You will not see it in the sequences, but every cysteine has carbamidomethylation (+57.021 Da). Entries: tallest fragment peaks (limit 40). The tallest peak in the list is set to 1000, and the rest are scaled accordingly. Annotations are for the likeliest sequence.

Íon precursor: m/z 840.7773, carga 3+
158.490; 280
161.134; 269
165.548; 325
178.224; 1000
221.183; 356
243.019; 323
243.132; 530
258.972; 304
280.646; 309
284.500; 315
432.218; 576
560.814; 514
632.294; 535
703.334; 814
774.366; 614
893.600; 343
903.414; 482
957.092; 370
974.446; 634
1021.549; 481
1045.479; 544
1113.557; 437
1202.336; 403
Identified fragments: 432.22 = y4, 632.29 = y6 +EA, 703.33 = y7 +A, 774.37 = y8 +A, 903.41 = y9 +E, 974.45 = y10 +A, 1045.48 = y11 +A, 243.13 = b2 +EL, 1021.55 = b10
Proposed sequence: ELLPVVDTPGIELVAAEAAEAGAER
Assignment confidence: fairly high, 90%
Other candidates: none close
Explained intensity: 48% | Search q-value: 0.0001 | Protein: UTP--glucose-1-phosphate uridylyltransferase (galU, I7G7R7) | Protein's organism: Mycolicibacterium smegmatis | Neutral mass: 2519.310 Da

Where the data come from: The analysed material came from Mycolicibacterium smegmatis. Conditions of this sample: material: cells; genotype: ApeB-FLAG; treatment: anhydrotetracycline induction; dose: 10 ng/mL anhydrotetracycline; time: stationary phase (24 h); medium: Middlebrook 7H9 with 0.2% glycerol and 0.05% Tween 80; extract: anti-FLAG immunoprecipitation eluate. Protease for the digest: trypsin. These are HCD spectra acquired on Orbitrap Fusion Lumos.